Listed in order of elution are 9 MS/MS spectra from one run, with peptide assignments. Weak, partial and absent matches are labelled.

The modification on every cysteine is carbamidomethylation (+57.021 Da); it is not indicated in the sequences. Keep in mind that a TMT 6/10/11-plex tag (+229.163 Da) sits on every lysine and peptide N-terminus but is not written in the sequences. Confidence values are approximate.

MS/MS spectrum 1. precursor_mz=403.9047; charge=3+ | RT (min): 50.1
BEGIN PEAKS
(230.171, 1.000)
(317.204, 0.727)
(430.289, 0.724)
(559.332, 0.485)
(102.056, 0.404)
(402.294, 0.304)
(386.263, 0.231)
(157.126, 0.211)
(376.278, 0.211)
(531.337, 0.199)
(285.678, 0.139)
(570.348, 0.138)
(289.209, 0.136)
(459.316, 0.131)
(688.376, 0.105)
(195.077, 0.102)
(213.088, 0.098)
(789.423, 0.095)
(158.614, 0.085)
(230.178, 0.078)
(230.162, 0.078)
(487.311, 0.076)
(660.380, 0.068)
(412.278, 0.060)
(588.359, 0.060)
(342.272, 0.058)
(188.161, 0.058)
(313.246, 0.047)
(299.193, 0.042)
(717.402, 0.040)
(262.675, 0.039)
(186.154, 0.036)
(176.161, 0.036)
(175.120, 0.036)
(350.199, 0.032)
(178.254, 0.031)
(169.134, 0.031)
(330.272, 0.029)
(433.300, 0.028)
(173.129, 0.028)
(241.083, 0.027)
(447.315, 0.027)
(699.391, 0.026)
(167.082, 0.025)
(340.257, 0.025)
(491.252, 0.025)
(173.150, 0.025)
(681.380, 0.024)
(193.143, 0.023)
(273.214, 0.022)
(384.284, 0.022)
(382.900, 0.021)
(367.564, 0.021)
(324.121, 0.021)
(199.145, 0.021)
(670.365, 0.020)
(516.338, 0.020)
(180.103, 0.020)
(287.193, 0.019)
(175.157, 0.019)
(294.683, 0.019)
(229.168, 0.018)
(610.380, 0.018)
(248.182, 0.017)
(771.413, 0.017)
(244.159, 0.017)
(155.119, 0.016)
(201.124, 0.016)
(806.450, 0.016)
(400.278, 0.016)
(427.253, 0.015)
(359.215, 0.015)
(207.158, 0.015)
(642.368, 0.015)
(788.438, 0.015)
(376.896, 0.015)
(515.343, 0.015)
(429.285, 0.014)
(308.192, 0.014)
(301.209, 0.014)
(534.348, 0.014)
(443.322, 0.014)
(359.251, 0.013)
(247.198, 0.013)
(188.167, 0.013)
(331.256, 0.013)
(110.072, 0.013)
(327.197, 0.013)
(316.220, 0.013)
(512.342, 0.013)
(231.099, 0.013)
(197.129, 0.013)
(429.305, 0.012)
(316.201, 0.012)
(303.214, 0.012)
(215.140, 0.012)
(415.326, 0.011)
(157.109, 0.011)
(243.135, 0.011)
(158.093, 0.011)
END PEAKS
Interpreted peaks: 376.28 y1, 287.19 b1, 400.28 b2, 487.31 b3, 588.36 b4, 359.25 y1-17, 570.35 b4-18, 459.32 a3, 230.17 intact tag
Possible sequences:
1. GLSTDMK: low

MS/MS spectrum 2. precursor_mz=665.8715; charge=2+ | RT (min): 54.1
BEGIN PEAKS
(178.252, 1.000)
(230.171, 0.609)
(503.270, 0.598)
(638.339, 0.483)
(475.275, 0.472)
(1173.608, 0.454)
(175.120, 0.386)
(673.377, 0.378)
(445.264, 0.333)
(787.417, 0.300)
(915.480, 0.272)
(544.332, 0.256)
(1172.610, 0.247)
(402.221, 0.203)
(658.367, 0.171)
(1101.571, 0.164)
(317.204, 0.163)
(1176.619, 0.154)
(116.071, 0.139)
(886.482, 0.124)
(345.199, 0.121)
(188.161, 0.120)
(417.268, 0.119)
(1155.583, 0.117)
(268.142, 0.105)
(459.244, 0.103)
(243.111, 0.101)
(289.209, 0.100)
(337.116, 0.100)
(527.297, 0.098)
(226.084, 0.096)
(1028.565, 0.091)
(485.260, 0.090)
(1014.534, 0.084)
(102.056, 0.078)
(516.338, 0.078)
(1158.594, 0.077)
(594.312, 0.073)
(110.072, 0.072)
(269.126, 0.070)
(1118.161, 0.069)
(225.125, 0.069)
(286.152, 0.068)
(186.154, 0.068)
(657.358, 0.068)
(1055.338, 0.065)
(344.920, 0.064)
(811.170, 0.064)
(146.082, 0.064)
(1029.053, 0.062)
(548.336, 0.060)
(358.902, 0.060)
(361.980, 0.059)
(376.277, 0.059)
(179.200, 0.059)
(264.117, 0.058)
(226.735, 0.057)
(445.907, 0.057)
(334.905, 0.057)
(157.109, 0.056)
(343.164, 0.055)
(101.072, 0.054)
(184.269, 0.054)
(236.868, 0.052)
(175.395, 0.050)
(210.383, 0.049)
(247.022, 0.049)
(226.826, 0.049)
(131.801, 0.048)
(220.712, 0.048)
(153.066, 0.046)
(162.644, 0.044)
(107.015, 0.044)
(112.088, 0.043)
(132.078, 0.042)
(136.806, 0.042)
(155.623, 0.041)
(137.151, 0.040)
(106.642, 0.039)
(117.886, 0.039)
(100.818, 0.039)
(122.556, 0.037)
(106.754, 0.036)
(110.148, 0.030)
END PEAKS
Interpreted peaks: none made
Possible sequences: no reliable match

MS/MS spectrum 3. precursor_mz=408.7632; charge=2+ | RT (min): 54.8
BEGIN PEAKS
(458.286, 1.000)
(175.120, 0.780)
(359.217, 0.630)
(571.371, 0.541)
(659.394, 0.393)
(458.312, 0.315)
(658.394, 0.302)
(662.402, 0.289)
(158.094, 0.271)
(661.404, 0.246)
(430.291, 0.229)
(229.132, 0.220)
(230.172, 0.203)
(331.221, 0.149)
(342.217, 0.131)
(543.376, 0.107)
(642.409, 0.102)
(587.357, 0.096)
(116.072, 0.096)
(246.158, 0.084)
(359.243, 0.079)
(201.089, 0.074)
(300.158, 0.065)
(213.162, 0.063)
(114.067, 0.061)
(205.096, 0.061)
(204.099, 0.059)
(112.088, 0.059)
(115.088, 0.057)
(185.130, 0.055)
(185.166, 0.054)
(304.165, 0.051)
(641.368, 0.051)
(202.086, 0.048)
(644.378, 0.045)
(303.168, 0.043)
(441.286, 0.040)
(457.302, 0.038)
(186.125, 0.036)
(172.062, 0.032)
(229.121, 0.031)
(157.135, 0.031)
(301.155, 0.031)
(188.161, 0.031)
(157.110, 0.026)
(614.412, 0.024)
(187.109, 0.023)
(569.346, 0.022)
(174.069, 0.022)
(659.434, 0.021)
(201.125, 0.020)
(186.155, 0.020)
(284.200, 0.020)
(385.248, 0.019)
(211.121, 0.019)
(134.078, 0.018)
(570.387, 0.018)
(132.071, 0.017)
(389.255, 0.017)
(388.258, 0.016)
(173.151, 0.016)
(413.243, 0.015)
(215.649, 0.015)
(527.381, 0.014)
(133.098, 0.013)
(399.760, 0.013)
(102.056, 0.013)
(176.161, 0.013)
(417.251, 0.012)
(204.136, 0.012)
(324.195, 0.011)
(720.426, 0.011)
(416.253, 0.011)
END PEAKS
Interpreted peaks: none made
Possible sequences: unidentified

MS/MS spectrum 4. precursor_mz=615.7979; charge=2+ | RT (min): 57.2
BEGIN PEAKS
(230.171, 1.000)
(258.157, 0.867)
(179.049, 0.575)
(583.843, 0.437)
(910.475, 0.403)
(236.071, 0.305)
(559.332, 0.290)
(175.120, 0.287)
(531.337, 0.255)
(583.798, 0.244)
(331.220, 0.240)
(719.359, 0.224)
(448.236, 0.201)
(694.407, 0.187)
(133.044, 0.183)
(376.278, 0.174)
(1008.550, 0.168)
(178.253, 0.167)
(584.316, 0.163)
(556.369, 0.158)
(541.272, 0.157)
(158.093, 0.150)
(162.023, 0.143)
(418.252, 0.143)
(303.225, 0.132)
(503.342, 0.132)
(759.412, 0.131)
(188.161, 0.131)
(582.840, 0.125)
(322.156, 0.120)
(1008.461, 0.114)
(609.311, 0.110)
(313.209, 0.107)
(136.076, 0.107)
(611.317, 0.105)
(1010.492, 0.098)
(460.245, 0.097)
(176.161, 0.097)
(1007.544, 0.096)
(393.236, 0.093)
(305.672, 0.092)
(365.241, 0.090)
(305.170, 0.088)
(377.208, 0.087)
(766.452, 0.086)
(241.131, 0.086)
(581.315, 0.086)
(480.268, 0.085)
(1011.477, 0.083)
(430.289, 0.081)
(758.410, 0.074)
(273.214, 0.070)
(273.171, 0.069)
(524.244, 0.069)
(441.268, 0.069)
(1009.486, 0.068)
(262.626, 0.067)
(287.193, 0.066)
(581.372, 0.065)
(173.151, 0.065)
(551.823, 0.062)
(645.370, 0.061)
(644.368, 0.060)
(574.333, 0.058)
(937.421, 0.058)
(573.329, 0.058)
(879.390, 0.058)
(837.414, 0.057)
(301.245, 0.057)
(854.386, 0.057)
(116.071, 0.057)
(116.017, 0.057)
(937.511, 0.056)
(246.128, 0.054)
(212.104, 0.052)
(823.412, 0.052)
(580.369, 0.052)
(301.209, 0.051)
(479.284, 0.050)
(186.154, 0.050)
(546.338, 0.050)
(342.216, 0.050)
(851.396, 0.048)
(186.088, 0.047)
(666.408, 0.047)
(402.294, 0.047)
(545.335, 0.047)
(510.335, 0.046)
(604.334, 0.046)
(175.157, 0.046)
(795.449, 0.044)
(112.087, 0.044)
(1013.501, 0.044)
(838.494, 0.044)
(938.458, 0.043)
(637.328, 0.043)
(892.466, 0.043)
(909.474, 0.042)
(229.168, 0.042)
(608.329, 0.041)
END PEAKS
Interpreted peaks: none made
Possible sequences: none found

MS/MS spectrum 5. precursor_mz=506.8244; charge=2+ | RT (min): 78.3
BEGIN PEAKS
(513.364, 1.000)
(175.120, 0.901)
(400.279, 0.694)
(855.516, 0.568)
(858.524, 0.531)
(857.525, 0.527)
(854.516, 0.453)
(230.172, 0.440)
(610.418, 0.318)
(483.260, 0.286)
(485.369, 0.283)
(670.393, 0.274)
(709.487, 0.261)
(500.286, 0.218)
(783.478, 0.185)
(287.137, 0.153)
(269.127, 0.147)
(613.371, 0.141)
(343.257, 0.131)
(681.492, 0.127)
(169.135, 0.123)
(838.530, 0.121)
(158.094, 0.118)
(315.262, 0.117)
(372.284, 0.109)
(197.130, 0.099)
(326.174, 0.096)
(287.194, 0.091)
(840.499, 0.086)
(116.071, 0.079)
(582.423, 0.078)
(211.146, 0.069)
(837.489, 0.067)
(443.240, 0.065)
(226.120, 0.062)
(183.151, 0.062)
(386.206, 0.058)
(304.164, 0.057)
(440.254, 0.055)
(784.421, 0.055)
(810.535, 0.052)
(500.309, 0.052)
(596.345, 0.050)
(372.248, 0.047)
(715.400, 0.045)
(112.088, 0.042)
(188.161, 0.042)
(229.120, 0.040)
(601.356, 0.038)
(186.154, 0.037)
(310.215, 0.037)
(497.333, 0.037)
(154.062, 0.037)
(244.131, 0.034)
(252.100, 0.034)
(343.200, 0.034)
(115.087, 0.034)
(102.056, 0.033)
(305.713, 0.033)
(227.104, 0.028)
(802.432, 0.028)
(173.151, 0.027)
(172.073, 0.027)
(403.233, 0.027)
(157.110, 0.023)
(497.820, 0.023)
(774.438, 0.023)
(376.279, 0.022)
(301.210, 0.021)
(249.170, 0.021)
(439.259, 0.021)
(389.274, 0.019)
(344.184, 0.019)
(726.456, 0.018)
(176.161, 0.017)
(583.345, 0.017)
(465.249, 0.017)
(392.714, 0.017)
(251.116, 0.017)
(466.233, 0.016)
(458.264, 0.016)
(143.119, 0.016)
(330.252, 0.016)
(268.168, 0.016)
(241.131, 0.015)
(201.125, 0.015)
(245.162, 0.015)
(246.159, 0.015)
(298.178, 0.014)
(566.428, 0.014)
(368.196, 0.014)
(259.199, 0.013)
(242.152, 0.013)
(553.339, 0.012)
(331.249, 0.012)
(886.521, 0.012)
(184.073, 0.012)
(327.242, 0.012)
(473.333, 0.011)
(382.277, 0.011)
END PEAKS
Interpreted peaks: 175.12 y1, 304.16 y2, 403.23 y3, 500.29 y4, 613.37 y5, 670.39 y6, 343.26 b1, 400.28 b2, 513.36 b3, 610.42 b4, 709.49 b5, 838.53 b6, 157.11 y1-18, 158.09 y1-17, 287.14 y2-17, 386.21 y3-17, 483.26 y4-17, 596.35 y5-17, 315.26 a1, 372.28 a2, 485.37 a3, 582.42 a4, 681.49 a5, 810.54 a6, 497.82 p-18^2, 169.14 internal-PV-28, 183.15 internal-IP-28, 197.13 internal-PV, 201.13 internal-VE-28, 211.15 internal-IP, 229.12 internal-VE, 268.17 internal-GIP, 310.22 internal-IPV, 326.17 internal-PVE, 439.26 internal-IPVE, 102.06 immonium E, 112.09 immonium R-17, 230.17 intact tag
Possible sequences:
1. LGIPVER: fairly high
Share of listed intensity explained: 62% | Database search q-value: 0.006

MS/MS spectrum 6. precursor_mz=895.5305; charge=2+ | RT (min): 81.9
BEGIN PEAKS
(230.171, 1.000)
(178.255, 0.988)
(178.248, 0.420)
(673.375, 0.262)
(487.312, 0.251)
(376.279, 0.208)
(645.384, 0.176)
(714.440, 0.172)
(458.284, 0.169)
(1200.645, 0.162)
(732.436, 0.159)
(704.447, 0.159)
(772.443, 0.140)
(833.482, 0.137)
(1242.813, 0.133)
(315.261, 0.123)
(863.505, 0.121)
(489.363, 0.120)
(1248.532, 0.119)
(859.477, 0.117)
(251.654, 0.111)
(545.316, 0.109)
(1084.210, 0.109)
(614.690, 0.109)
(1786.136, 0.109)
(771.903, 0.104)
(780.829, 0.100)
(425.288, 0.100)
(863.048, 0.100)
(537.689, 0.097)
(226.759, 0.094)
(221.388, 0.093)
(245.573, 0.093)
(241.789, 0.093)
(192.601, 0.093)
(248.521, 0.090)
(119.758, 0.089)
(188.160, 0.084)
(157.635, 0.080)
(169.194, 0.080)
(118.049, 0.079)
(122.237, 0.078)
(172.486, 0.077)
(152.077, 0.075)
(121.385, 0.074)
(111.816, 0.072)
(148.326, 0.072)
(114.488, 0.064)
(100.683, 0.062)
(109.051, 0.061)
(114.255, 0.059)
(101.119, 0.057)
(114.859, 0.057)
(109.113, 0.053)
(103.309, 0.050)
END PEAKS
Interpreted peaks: 376.28 y1, 489.36 y2, 704.45 y4, 458.28 b2, 545.32 b3, 673.38 b4, 772.44 b5, 859.48 b6, 1200.65 b9, 645.38 a4, 230.17 intact tag
Possible sequences:
1. VESQVSNLNTLK: high
Share of listed intensity explained: 33% | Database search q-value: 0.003

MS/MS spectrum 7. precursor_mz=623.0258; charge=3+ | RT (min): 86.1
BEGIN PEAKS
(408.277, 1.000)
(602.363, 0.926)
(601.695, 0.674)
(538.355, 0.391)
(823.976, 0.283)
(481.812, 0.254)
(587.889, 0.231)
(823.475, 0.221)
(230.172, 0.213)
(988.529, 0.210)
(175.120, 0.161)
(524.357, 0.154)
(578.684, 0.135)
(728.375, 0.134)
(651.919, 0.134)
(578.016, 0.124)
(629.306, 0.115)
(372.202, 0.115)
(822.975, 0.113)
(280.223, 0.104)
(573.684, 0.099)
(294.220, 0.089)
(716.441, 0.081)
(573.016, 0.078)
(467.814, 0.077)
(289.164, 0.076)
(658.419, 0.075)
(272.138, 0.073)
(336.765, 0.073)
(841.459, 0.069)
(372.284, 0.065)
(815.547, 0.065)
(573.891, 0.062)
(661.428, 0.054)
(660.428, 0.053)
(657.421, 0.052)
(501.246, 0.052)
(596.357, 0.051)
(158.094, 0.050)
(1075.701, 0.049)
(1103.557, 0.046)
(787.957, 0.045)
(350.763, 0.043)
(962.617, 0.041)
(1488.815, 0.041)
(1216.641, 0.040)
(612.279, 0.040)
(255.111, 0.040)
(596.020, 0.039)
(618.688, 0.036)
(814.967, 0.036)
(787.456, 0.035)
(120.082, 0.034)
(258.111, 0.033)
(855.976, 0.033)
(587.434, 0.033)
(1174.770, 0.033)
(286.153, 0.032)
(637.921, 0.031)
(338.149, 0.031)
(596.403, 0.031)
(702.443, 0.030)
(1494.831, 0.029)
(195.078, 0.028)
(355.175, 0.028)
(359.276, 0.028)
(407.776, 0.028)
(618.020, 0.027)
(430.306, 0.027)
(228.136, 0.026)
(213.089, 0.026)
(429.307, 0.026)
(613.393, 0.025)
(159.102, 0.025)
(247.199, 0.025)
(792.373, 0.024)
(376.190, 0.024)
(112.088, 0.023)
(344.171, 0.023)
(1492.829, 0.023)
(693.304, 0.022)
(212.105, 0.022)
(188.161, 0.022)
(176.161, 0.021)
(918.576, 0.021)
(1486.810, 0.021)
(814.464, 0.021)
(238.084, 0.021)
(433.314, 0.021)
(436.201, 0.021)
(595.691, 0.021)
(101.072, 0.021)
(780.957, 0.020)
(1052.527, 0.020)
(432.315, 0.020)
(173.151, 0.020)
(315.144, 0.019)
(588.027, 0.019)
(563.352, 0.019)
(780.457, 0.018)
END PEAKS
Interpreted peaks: 175.12 y1, 289.16 y2, 436.20 y3, 693.30 y5, 792.37 y6, 1052.53 y8, 587.43 b1, 294.22 b1^2, 350.76 b2^2, 815.55 b3, 408.28 b3^2, 962.62 b4, 481.81 b4^2, 1075.70 b5, 538.36 b5^2, 1174.77 b6, 587.89 b6^2, 651.92 b7^2, 716.44 b8^2, 158.09 y1-17, 272.14 y2-17, 372.20 y3-64, 501.25 y4-64, 629.31 y5-64, 338.15 y5-18^2, 728.38 y6-64, 841.46 y7-64, 988.53 y8-64, 1103.56 y9-64, 1216.64 y10-64, 780.96 b9-18^2, 601.70 p-64^3, 376.19 internal-LDF, 101.07 immonium Q, 112.09 immonium R-17, 120.08 immonium F, 230.17 intact tag
Possible sequences:
1. KLDFLVQEM[Oxidation]NR: high
Share of listed intensity explained: 54% | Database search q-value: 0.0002

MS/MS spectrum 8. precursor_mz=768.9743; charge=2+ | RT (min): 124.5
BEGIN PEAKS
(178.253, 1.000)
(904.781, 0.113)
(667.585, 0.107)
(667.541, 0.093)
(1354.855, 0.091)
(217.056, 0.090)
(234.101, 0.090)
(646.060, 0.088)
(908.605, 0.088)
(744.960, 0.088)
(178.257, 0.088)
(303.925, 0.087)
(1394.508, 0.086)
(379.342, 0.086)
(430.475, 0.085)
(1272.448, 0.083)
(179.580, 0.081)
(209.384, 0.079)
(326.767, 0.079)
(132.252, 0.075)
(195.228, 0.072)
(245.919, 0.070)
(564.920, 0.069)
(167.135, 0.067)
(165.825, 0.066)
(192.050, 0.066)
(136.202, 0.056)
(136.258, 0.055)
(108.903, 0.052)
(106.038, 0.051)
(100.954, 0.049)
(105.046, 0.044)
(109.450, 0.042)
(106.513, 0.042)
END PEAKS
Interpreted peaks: none made
Possible sequences: unidentified

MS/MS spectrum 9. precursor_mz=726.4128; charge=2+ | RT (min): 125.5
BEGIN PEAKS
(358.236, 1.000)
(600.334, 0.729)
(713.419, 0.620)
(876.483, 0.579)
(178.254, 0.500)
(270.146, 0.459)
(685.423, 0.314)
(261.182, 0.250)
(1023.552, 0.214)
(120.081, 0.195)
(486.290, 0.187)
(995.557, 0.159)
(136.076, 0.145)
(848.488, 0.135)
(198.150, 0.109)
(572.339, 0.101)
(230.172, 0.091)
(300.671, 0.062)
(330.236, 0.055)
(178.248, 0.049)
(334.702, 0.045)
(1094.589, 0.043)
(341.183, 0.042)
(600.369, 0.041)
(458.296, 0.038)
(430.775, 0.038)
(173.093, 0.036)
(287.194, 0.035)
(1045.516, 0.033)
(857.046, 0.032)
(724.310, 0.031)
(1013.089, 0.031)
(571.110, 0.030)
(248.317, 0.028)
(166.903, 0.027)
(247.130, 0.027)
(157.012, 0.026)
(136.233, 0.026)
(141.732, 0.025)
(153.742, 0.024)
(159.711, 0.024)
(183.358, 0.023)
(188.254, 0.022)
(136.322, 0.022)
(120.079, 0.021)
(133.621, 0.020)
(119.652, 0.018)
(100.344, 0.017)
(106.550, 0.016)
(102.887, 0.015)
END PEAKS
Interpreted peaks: none made
Possible sequences: no peptide assigned

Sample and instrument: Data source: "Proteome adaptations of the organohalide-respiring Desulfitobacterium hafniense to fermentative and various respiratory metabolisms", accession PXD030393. This sample is of Desulfitobacterium hafniense DCB-2 origin. The digesting enzyme was trypsin. Data were collected with HCD fragmentation on Orbitrap Fusion Lumos.